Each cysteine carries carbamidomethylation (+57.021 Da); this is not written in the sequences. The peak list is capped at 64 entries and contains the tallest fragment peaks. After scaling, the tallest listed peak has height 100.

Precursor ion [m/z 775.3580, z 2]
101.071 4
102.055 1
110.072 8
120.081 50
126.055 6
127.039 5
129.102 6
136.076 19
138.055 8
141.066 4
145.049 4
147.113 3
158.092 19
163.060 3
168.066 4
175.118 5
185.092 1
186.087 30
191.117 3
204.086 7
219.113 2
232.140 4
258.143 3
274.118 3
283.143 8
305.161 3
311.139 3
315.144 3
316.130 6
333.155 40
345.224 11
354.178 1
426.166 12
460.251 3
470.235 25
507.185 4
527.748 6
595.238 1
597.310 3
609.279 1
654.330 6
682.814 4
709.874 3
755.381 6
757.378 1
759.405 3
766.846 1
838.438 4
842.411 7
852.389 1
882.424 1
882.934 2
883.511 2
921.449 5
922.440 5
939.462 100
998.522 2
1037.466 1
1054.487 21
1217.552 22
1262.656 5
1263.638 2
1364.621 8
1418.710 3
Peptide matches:
* NAFYDPSTGHDLGR (confidence 99%)
Monoisotopic mass: 1548.6957 Da
Share of listed intensity explained: 82%
Cleavages seen: 12 of 13
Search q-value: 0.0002
Measured neutral mass: 1548.701 Da
Marked peaks: imm. H = 110.072, imm. F = 120.081, imm. Y = 136.076, a2 = 158.092, y1 = 175.118, internal-PS = 185.092, b2 = 186.087, internal-AF-CO = 191.117, internal-AF = 219.113, y2 = 232.140, internal-FY-CO = 283.143, a3 = 305.161, internal-FY = 311.139, b3-H2O = 315.144, b3-NH3 = 316.130, b3 = 333.155, y3 = 345.224, internal-FYD = 426.166, y4 = 460.251, y9²⁺ = 470.235, y10²⁺ = 527.748, y5 = 597.310, y11²⁺ = 609.279, y6 = 654.330, y12²⁺ = 682.814, y7 = 755.381, precursor-NH3²⁺ = 766.846, y8 = 842.411, y9-H2O = 921.449, y9-NH3 = 922.440, y9 = 939.462, y10-NH3 = 1037.466, y10 = 1054.487, y11 = 1217.552, y12 = 1364.621

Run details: Origin (species): Aedes aegypti aegypti. Conditions of this sample: material: eggshell from mature ovarian follicles; extract: 6 M guanidine hydrochloride extraction, gel band; time: 4 days after blood meal. The protease used was trypsin. Run on Q Exactive Plus.